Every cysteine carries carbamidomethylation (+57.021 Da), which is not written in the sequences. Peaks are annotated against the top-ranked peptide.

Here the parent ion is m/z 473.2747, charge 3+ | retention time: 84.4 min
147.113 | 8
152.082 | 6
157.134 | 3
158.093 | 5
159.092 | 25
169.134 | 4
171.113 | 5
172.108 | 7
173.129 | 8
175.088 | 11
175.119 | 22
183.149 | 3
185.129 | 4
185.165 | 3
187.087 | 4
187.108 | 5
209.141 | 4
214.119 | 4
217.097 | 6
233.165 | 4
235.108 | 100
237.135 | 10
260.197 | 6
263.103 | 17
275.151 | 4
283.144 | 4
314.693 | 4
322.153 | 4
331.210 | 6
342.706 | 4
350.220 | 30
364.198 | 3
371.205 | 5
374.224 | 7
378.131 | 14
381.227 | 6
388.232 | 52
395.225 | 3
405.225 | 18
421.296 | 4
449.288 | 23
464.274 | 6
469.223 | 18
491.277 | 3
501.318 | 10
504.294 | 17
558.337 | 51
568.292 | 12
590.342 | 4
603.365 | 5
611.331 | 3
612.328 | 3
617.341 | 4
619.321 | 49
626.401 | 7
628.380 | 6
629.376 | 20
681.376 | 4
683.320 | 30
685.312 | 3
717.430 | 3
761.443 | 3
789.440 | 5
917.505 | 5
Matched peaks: 158.093 (y1-NH3), 159.092 (Imm-W), 175.119 (y1), 185.165 (a2), 214.119 (int GGV), 331.210 (y3), 350.220 (b3), 371.205 (y4-NH3), 388.232 (y4), 395.225 (b7(2+)), 421.296 (a4), 449.288 (b4), 501.318 (y5), 558.337 (y6), 603.365 (b6), 629.376 (y7), 761.443 (a7), 789.440 (b7), 917.505 (b9)
Proposed peptides:
#1 LVHVPGWAGLGGVR, probability 99%
Modifications: none | Chemical formula: C66H104N20O15 | Calculated monoisotopic mass: 1416.7990 Da | Error: +2.3 ppm | Share of listed intensity explained: 38% | Backbone bonds with an ion: 9 of 13 | Residues whose order the peaks leave open: L1-H3, P5-G6, G12-V13
Looks chimeric with: DFDVFM(+15.99)R/2 at m/z 473.21, with 263.103 (b2), 322.153 (y2), 378.131 (b3), 469.223 (y3), 568.292 (y4), 683.320 (y5)

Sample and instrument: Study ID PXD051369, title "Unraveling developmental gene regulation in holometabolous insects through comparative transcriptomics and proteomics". Source species: Bombyx mori. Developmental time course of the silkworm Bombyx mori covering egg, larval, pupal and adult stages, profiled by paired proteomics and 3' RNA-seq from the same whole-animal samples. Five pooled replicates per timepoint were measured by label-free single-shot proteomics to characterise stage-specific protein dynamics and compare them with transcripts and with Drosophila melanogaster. The protease here was trypsin. The mass spectrometer used was Orbitrap Exploris 480, with HCD as the fragmentation method.